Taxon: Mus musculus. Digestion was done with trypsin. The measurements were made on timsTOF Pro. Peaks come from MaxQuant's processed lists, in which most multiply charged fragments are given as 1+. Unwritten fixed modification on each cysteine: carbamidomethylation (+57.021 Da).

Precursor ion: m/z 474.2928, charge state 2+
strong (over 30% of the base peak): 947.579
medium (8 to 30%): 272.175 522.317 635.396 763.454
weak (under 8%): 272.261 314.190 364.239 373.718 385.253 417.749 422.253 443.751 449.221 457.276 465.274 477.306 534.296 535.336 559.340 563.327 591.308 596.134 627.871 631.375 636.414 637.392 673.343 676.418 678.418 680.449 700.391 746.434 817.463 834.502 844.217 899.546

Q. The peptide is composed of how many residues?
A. The peptide has 8 residues.

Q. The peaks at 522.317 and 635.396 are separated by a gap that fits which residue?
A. Gap 113.079: leucine or isoleucine (L/I), residue mass 113.084.

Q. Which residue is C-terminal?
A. That is arginine (R).

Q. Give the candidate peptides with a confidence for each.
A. LAQIHIPR
Match confidence: secure, 99%
Alternative assignments: -

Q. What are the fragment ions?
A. 272.175 -> y2 | 385.253 -> y3 | 522.317 -> y4 | 635.396 -> y5 | 763.454 -> y6 | 834.502 -> y7 | 417.749 -> y7++ | 563.327 -> b5 | 676.418 -> b6 | 746.434 -> y6-NH3 | 373.718 -> y6-NH3++ | 817.463 -> y7-NH3 | 535.336 -> a5 | 947.579 -> prec

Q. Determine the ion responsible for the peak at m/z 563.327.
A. m/z 563.327: b5, the first 5 residues (LAQIH), charge 1+.

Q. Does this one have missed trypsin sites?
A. None present.

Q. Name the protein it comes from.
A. Alpha-1-antitrypsin 1-5 (Serpina1e, Q00898), residues 301 to 308.